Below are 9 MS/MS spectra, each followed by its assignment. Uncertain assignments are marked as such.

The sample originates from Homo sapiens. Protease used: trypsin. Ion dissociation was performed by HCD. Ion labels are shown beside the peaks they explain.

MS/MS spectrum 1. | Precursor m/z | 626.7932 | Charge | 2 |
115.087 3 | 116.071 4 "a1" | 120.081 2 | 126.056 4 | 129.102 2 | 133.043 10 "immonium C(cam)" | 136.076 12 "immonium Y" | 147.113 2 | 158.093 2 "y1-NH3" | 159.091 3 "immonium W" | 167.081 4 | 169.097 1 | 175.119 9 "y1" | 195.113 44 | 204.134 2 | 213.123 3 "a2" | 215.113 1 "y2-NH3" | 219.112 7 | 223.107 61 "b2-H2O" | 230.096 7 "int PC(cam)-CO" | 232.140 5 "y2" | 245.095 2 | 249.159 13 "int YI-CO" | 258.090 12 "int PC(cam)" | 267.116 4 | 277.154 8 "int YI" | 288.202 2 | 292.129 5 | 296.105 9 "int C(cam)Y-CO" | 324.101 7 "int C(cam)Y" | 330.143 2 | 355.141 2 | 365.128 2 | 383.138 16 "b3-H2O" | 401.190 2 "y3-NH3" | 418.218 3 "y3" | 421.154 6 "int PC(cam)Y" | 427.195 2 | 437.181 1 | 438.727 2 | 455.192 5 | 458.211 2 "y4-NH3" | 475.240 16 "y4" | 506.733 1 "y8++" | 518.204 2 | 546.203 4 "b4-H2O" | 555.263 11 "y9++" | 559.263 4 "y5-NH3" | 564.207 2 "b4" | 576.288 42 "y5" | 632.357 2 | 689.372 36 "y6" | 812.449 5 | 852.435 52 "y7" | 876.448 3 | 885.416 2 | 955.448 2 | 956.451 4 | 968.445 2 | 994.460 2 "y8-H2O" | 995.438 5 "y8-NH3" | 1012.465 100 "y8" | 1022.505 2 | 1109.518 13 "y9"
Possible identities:
- (ac)-TPC(cam)YITGWGR (prob. 99%)
Matched intensity: 79%

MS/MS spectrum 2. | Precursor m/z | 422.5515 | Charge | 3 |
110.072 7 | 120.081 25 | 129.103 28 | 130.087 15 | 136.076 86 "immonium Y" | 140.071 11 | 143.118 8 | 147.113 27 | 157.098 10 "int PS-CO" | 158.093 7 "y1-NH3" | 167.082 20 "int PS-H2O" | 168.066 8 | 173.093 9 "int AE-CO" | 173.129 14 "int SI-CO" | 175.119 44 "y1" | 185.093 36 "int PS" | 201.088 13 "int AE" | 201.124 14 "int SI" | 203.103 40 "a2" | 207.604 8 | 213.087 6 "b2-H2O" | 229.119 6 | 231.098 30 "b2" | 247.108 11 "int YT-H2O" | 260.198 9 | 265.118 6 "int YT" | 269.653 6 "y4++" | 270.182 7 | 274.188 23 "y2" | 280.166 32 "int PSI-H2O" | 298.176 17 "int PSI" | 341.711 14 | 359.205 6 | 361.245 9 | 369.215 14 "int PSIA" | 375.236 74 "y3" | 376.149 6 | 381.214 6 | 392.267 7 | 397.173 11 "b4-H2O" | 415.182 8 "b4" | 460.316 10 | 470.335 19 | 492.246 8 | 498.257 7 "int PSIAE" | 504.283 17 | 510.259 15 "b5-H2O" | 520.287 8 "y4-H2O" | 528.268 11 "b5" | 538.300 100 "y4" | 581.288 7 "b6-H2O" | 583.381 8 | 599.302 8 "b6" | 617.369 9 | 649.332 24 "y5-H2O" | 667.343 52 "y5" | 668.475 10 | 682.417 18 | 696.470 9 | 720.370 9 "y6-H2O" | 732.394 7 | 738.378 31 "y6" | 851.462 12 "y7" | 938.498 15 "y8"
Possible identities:
- TEPSIAEYTVR (prob. 99%)
Matched intensity: 72%

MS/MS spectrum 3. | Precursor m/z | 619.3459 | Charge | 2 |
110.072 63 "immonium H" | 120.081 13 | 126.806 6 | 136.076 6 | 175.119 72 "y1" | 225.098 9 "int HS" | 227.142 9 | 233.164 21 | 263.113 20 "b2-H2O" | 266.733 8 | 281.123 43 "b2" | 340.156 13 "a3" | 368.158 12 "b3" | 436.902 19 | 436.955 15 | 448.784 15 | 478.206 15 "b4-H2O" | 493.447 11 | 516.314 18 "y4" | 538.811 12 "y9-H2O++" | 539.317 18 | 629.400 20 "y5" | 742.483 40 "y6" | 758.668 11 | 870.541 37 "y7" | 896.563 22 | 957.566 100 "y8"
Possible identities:
- (ac)-THSQLLIIDR (prob. 99%)
Matched intensity: 73%

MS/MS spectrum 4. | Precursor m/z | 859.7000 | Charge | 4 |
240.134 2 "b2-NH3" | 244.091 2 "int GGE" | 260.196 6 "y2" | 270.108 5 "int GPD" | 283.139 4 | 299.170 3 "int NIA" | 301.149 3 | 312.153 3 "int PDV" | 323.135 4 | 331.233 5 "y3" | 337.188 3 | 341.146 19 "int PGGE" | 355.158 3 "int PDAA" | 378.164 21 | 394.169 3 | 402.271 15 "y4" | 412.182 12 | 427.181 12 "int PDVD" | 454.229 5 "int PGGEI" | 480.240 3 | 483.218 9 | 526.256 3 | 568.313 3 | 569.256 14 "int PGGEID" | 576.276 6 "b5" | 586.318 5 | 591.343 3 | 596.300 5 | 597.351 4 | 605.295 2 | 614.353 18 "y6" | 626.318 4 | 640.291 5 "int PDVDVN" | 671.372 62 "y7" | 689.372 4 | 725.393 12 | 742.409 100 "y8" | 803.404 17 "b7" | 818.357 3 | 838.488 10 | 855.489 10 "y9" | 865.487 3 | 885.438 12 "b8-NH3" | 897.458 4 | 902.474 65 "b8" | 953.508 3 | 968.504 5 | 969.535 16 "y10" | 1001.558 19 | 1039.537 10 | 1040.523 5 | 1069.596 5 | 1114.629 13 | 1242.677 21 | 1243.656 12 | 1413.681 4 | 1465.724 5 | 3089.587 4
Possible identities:
- KQGFDLNVPGGEIDASLKAPDVDVNIAGPDAALK via the M+1 peak (prob. 90%)
Matched intensity: 63%

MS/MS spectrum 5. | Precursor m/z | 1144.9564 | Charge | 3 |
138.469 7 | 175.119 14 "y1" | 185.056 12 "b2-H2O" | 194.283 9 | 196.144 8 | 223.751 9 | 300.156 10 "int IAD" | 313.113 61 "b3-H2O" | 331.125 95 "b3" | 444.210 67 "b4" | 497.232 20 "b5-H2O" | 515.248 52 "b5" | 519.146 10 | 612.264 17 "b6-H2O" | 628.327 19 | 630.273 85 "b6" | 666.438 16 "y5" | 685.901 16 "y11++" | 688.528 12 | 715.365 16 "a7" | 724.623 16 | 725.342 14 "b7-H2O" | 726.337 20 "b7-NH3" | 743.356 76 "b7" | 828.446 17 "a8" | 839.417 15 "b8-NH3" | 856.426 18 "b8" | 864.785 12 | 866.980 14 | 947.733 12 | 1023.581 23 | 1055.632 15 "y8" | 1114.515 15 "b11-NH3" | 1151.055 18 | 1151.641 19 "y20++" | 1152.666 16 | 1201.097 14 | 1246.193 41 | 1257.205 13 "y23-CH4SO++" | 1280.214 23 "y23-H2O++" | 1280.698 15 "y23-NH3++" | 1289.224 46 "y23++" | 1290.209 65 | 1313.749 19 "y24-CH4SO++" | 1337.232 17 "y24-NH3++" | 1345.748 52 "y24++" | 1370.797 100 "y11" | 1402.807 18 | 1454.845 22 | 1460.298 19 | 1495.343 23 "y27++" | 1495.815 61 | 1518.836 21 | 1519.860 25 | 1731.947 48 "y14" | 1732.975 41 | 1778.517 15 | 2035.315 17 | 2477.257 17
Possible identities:
- DSQIADILSTSGTVVTITIM(ox)PAFIFEHIIKR (prob. 90%)
Matched intensity: 65%

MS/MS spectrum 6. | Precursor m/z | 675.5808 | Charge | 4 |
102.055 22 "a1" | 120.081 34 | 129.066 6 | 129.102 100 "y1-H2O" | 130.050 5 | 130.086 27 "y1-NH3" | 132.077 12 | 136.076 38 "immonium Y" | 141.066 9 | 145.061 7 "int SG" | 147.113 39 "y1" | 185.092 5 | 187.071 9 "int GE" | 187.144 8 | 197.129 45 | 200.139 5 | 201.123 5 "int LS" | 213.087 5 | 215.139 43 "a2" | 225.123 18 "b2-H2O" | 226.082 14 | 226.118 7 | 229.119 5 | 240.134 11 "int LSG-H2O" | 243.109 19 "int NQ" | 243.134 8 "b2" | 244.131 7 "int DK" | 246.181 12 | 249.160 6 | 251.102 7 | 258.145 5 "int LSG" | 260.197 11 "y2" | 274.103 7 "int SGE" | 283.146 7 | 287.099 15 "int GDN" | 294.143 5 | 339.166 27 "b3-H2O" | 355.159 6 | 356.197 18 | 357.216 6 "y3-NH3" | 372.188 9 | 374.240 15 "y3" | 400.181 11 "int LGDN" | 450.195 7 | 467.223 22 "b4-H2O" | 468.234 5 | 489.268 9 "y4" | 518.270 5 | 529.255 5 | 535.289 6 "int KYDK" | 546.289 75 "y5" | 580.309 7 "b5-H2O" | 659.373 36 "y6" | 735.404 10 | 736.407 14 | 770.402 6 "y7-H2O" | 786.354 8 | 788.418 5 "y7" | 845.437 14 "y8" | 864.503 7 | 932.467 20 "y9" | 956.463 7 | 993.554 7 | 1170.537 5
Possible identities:
- ELNQLEDKYDKDYLSGELGDNLK (prob. 90%)
Matched intensity: 68%

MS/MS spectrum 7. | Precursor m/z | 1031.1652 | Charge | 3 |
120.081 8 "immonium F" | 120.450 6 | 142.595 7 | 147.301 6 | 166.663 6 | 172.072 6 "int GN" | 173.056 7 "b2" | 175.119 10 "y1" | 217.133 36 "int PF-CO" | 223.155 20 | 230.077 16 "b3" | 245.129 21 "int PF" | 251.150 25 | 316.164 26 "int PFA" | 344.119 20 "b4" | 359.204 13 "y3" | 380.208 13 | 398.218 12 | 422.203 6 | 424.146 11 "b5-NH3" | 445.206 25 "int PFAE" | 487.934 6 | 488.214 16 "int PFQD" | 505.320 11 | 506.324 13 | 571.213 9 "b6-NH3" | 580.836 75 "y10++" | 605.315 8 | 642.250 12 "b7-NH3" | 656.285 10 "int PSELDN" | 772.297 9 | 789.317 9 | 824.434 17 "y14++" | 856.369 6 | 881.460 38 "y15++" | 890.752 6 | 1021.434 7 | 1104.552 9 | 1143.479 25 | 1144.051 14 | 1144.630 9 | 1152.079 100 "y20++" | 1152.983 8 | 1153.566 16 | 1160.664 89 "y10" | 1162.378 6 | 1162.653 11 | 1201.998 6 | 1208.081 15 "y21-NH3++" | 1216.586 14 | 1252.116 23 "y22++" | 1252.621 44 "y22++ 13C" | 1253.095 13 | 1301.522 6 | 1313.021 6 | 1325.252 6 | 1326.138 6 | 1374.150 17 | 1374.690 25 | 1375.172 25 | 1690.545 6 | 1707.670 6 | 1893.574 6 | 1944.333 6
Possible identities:
- DGGNPFAEPSELDNPFQDPAVIQHRPSR via the M+1 peak (prob. 90%)
Matched intensity: 60%

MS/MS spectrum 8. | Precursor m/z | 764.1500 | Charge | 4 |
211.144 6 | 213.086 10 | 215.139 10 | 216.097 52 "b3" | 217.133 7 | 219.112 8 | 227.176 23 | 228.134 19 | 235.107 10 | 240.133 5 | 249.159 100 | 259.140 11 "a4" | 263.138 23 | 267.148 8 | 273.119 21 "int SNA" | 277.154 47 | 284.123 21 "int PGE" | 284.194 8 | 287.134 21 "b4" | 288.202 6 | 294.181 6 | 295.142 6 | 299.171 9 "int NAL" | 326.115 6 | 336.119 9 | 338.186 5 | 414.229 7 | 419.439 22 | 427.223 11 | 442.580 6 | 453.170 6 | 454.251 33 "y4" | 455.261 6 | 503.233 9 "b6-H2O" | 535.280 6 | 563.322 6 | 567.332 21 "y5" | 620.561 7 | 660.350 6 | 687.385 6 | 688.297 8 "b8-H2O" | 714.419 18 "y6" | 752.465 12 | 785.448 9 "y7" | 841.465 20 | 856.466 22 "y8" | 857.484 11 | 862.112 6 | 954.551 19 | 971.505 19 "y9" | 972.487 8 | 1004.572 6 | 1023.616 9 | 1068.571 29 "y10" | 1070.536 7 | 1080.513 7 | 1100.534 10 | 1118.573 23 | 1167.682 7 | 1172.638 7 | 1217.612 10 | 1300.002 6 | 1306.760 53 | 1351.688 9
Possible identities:
- TGGAFSNALSSLN(deam)VLRPGEIPDAAFIHAAR (prob. 65%)
- TGGAFSN(deam)ALSSLNVLRPGEIPDAAFIHAAR (prob. 20%)
- TGGAFSNALSSLNVLRPGEIPDAAFIHAAR via the M+1 peak (prob. 5%)

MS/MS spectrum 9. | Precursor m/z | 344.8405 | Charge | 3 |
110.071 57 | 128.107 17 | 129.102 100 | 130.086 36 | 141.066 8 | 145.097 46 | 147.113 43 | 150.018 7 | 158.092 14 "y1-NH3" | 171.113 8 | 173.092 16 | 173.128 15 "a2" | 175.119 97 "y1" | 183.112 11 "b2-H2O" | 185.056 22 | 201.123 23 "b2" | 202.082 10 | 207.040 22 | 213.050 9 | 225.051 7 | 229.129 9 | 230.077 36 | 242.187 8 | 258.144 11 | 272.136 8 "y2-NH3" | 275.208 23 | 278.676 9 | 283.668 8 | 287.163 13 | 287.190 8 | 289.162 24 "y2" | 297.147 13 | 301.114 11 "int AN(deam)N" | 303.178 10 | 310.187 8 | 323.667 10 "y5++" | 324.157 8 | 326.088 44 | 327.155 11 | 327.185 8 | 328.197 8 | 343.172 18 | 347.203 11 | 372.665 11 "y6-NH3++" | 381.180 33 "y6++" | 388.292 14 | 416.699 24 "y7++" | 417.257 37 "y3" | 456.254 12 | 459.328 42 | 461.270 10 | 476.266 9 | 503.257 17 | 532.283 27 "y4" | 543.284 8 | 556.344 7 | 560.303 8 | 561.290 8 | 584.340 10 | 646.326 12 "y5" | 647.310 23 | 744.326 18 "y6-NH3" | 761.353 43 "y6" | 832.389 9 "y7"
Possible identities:
- VTAN(deam)NDKNR (prob. 60%)
- VTANN(deam)DKNR (prob. 40%)
Positional isomers that this scan does not fully resolve.